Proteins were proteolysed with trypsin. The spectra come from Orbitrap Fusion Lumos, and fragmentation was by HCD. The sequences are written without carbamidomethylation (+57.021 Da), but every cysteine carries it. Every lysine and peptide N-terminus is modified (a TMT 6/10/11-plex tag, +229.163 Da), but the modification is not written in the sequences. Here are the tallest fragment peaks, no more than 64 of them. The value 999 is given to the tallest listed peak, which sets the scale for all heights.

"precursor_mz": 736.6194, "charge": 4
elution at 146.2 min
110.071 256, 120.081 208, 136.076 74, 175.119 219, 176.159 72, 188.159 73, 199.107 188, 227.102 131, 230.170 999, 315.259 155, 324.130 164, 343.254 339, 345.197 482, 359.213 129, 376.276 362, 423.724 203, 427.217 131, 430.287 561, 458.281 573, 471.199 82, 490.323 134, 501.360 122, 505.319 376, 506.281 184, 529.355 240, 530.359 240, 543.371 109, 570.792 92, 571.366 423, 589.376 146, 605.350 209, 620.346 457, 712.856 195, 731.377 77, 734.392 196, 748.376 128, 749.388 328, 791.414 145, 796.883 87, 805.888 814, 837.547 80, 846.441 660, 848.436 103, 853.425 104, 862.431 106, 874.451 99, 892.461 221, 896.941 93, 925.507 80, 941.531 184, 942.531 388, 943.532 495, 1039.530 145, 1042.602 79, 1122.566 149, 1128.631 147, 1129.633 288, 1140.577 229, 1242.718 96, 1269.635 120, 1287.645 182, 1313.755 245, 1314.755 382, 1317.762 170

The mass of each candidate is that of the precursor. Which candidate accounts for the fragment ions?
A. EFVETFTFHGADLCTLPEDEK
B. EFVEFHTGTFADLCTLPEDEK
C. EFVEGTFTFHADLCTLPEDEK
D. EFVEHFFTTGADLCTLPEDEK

EFVEGTFTFHADLCTLPEDEK (C). The counts of b and y ions that match are 14 for A, 14 for B, 19 for C and 14 for D.

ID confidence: 99%
Matched peaks:
110.071,immonium H
120.081,immonium F
199.107,int. PE-CO
227.102,int. PE
230.170,cleaved tag
324.130,int. HAD
359.213,b1
376.276,y1
423.724,y5²⁺
471.199,int. FHAD
505.319,y2
506.281,b2
605.350,b3
620.346,y3
712.856,b10²⁺
731.377,y4-H2O
734.392,b4
748.376,b11²⁺
749.388,y4
791.414,b5
796.883,b12-H2O²⁺
805.888,b12²⁺
846.441,y5
853.425,b13-H2O²⁺
862.431,b13²⁺
874.451,b6-H2O
892.461,b6
1039.530,b7
1122.566,b8-H2O
1140.577,b8
1269.635,b9-H2O
1287.645,b9